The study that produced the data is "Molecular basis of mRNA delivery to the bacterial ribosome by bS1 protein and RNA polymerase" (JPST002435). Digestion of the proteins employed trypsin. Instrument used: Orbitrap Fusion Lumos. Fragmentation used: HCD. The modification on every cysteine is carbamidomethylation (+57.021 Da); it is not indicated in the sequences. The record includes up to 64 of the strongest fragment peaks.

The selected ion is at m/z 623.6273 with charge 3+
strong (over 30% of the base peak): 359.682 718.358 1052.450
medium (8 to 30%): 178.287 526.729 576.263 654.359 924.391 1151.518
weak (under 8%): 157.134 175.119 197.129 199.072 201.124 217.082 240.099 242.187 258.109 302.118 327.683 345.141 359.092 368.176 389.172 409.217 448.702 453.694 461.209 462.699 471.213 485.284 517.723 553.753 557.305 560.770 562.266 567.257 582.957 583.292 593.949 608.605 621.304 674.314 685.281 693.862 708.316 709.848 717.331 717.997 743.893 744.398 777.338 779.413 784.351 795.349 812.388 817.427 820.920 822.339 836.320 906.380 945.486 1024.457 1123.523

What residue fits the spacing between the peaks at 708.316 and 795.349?
The gap amounts to 87.033; the matching residue is serine (S) at residue mass 87.032.

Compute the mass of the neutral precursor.
It is 1867.860 Da, since (m/z − 1.00728) × 3 gives that value.

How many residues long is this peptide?
The peptide has 16 residues.

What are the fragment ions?
ion	m/z
y1+ +R	175.12
y5+	621.30
y6+ +P	718.36
y6++	359.68
y7+ +V	817.43
y7++	409.22
y8+ +Q	945.49
b3+ +MVH	368.18
b6+ +PDQ	708.32
b7+ +S	795.35
b8+ +E	924.39
b8++	462.70
b9+ +Q	1052.45
b9++	526.73
b10+ +V	1151.52
b10++	576.26
y5-CH4SO+	557.31
y6-CH4SO+	654.36
y6-CH4SO++	327.68
b7-H2O+	777.34
b7-H2O++	389.17
b8-H2O+	906.38
b8-H2O++	453.69
b9-H2O++	517.72
b10-H2O++	567.26
a9+	1024.46
a10+	1123.52
VP internal	197.13
SE-H2O internal	199.07
SE internal	217.08
EQ-H2O internal	240.10
EQ internal	258.11
PGM(ox) internal	302.12
QSE internal	345.14
PDQSEQ internal	685.28

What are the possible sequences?
MVHPDQSEQVPGM(ox)IER 98%